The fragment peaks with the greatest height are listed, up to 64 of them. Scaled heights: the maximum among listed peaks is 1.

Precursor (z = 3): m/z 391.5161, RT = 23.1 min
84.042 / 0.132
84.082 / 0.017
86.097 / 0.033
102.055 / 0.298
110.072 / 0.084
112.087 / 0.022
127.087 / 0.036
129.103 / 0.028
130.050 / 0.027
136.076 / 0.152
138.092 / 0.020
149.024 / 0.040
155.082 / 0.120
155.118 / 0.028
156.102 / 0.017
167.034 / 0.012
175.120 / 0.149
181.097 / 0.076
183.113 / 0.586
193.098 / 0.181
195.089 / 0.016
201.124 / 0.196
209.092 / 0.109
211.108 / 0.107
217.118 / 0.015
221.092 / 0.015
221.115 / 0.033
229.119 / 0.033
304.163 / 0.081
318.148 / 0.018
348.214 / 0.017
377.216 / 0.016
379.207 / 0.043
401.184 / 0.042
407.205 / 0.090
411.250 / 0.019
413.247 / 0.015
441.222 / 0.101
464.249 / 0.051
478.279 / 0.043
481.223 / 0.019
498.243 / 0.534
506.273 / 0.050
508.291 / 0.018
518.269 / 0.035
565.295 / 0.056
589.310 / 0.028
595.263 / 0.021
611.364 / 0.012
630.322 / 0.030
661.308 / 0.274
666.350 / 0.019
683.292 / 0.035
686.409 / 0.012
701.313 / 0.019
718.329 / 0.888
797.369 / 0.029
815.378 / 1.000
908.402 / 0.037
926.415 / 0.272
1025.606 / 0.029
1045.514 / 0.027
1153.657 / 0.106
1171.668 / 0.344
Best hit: EVEPGYGHER
Confidence: high, 99%
Modifications: none | Chemical formula: C50H73N15O18 | Mass error: +0.6 ppm | Bonds covered: 8 of 9 | Protein: Adenylate cyclase type 1 (ADCY1, Q08828) | Species: Homo sapiens
Ions assigned:
102.055: a1
110.072: imm(H)
112.087: imm(R-17)
127.087: int PG-28
136.076: imm(Y)
155.082: int PG
175.120: y1
193.098: int GY-28
195.089: int GH
201.124: a2
211.108: b2-18
221.092: int GY
221.115: y3^2+
229.119: b2
304.163: y2
318.148: int PGY
441.222: y3
498.243: y4
661.308: y5
718.329: y6
797.369: y7-18
815.378: y7
926.415: y8-18

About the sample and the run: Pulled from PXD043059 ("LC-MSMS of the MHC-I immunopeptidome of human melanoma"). The sample under study is from Homo sapiens. Recorded for this sample: extract: MHC class I immunoprecipitated peptides. Measurement was carried out with no protease digestion. Spectra from orbitrap.